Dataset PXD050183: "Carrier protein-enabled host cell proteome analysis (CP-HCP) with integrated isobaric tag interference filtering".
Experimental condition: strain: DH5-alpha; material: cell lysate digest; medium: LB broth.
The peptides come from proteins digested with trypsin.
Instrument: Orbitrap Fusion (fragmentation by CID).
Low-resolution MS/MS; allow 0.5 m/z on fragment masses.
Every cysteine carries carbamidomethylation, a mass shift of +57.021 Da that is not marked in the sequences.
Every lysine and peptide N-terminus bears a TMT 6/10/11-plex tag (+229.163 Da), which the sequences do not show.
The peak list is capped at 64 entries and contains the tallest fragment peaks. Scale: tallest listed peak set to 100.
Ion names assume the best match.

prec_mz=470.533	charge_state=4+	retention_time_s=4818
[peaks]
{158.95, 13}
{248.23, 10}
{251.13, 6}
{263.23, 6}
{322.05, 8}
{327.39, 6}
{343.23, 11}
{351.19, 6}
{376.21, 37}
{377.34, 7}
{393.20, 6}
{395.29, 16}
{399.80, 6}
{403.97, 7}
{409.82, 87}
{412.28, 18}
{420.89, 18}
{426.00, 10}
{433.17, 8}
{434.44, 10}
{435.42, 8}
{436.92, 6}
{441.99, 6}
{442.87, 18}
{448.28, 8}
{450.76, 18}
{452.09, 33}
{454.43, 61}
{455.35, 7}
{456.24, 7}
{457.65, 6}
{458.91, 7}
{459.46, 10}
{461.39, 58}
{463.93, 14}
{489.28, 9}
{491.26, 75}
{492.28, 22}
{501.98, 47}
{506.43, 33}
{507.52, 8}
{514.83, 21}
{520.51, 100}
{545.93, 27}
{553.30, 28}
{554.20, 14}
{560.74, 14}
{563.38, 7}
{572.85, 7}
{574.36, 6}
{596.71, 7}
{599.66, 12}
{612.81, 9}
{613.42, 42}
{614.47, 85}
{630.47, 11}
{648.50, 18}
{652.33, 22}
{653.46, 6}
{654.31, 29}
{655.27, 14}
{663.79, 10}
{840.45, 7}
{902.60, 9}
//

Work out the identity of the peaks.
y1 +K 376.21
y2 +D 491.26
y3 +Y 654.31
y4 +W 840.45
y4^2 420.89
y5^2 +H 489.28
y6^2 +L 545.93
y7^2 +H 614.47
y8^2 +V 663.79
b1 +L 343.23
b3 +PL 553.30
b4 +V 652.33
b5^2 +H 395.29
b6 +L 902.60
b6^2 452.09
b7^2 +H 520.51
b8^2 +W 613.42
b10^3 +YD 501.98
a2 412.28
b6-H2O^2 or y8^3 442.87
imm(W) 158.95
y1 13C 377.34
y2 13C 492.28
b3 13C 554.20
b4 13C 653.46
y3 13C 655.27

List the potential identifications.
LPLVHLHWYDK
Chance of being right: 99%

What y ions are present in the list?
y1, y2, y3, y4, y5, y6, y7 and y8.

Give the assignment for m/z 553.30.
The ion at m/z 553.30 is b3, corresponding to the first 3 residues (LPL), charge 1+.